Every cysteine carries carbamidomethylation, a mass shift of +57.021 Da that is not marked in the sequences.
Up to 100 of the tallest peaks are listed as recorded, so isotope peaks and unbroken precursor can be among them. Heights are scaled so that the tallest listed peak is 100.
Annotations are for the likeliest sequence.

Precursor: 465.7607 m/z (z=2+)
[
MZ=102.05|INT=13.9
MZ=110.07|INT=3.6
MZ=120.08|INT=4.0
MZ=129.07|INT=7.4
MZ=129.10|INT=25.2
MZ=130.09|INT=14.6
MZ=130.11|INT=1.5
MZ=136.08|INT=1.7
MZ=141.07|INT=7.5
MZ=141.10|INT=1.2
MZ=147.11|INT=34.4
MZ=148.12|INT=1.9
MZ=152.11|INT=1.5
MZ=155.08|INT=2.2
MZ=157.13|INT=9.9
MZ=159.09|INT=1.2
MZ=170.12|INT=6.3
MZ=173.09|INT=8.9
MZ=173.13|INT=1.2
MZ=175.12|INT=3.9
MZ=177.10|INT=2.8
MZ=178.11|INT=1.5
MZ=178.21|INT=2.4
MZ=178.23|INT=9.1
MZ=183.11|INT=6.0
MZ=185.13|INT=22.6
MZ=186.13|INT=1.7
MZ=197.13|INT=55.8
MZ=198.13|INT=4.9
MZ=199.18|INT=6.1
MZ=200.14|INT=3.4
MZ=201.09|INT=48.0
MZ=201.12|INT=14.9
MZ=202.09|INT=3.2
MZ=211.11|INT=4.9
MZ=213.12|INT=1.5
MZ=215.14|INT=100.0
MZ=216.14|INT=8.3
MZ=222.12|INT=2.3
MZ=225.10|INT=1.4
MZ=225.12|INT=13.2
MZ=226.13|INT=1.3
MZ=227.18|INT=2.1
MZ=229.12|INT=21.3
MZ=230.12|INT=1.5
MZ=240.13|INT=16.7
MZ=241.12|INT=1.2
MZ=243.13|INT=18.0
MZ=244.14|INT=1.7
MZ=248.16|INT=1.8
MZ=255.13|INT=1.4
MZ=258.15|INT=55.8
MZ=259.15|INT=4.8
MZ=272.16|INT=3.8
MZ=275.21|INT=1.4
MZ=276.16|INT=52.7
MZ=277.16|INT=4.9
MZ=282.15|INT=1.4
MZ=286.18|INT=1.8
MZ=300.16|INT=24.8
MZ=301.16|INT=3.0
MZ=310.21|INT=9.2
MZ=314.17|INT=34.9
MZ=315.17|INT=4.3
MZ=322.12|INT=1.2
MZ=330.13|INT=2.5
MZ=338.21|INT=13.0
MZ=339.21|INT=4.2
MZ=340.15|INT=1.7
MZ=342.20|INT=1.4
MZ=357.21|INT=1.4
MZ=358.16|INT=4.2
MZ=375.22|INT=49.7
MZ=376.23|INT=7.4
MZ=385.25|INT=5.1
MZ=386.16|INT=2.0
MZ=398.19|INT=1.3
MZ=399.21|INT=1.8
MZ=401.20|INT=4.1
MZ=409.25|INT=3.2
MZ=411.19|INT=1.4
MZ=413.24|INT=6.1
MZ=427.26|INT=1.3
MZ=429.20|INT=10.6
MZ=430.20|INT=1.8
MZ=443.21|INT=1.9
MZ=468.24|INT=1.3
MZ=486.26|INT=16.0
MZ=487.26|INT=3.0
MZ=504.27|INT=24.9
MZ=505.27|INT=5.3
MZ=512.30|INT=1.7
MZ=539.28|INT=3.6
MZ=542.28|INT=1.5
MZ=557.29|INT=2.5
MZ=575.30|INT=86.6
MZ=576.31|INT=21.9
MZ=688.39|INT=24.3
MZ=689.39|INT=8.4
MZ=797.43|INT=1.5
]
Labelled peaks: a2 at 215.14; y5 at 575.30; y2-H2O at 258.15; y2 at 276.16; y3 at 375.22; int(AE) at 201.09; int(IAE) at 314.17; y1 at 147.11; y1-H2O at 129.10; y4 at 504.27; int(AEV) at 300.16; y6 at 688.39; int(IA) at 185.13; y5 13C at 576.31; int(EV) at 229.12; b2 at 243.13; y4-H2O at 486.26; int(EV-CO) at 201.12; y1-NH3 at 130.09; a1 at 102.05; b2-H2O at 225.12; b3-H2O at 338.21; int(AEVE) at 429.20; int(IA-CO) at 157.13; int(AE-CO) at 173.09; y6 13C at 689.39; a2 13C at 216.14; y3 13C at 376.23; int(LI-CO) at 199.18; int(IAEV) at 413.24; y4 13C at 505.27; int(EV-H2O) at 211.11; y2 13C at 277.16; y2-H2O 13C at 259.15; int(IAE) 13C at 315.17; int(EVE) at 358.16; int(AE) 13C at 202.09; b4-H2O at 409.25; y4-H2O 13C at 487.26; int(AEV) 13C at 301.16; y5-H2O at 557.29; int(LI) at 227.18; y1 13C at 148.12; int(AEVE) 13C at 430.20; b2 13C at 244.14; int(EVE-H2O) at 340.15; int(IA) 13C at 186.13; int(EV) 13C at 230.12; y1-H2O 13C at 130.11; y3-H2O at 357.21; int(AEV-H2O) at 282.15; b2-H2O 13C at 226.13; b4 at 427.26
Putative peptide: ELIAEVEK
Certainty: 99%
Competing matches: none
Modified residues: none; Calculated monoisotopic mass: 929.5070 Da; Mass error: -0.1 ppm; Bond coverage: 6 of 7; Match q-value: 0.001; Precursor neutral mass: 929.507 Da

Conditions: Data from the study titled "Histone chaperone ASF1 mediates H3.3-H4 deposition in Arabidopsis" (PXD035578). The sample under study is from Arabidopsis thaliana. Sample details: strain: Col-0; method: IP-MS, 140 min gradient, Orbitrap. Proteolytic enzyme: trypsin. The experiment used HCD for fragmentation.